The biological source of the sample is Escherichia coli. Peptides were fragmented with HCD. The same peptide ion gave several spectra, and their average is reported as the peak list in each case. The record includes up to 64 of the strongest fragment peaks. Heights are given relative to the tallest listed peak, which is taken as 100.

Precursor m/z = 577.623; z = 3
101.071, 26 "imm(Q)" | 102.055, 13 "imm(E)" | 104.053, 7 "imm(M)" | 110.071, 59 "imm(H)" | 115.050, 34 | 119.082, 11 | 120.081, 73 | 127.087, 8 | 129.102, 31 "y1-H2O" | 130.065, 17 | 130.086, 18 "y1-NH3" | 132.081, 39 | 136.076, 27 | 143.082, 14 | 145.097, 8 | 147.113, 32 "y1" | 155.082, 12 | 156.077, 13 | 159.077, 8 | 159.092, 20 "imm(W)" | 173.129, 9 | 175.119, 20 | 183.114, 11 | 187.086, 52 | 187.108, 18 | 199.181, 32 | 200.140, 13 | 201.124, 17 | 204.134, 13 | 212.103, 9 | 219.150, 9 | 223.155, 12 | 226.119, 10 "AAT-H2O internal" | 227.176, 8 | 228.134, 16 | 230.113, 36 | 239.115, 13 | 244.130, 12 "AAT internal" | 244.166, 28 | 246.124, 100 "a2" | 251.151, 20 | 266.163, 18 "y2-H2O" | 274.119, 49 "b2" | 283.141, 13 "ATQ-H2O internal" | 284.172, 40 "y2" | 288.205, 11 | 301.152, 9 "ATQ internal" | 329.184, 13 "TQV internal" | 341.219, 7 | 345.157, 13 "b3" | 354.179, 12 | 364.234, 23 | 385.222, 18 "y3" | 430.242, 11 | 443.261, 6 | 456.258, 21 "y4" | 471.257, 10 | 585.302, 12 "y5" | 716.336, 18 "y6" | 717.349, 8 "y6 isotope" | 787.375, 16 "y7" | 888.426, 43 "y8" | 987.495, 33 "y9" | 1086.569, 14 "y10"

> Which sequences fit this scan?
SWAATQVVTAMEATHK, almost certain

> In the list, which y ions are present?
y1, y2, y3, y4, y5, y6, y7, y8, y9 and y10.

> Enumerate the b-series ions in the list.
b2 and b3.